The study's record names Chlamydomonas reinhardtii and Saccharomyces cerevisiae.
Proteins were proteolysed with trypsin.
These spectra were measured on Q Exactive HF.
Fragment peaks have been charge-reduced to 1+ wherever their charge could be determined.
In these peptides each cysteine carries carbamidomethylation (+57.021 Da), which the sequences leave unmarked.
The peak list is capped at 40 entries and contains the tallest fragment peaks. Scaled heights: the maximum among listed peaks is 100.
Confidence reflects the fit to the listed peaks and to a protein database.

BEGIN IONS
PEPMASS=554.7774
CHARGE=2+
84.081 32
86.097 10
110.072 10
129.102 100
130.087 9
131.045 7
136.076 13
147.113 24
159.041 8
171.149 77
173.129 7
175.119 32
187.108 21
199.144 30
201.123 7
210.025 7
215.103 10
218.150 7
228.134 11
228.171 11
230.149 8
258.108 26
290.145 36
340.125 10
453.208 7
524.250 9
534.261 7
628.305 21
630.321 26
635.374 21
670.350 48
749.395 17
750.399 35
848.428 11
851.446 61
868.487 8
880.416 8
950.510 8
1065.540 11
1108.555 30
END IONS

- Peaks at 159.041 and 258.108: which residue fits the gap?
  The gap is 99.067, which matches valine (V), residue mass 99.068.

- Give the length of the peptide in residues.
  A total of 10 residues.

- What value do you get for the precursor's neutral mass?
  Computed: 1107.540 Da. Method: (m/z − 1.00728) × 2.

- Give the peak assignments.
  m/z 84.081: imm(K-NH3)
m/z 129.102: y1-H2O
m/z 130.087: y1-NH3
m/z 131.045: a1
m/z 147.113: y1
m/z 159.041: b1
m/z 258.108: b2
m/z 635.374: y6
m/z 750.399: y7
m/z 851.446: y8
m/z 950.510: y9

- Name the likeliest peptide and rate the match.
  [Carbamyl]-DVTDSATTKK
Confidence in the match: 85%
Alternatives: something unlisted (prob. 15%)

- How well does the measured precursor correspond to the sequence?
  m/z calculated: 554.7777. Resulting error: -0.5 ppm.

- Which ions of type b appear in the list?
  b1 and b2.

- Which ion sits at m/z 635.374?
  That's y6 at m/z 635.374, in other words the last 6 residues (SATTKK), charge 1+.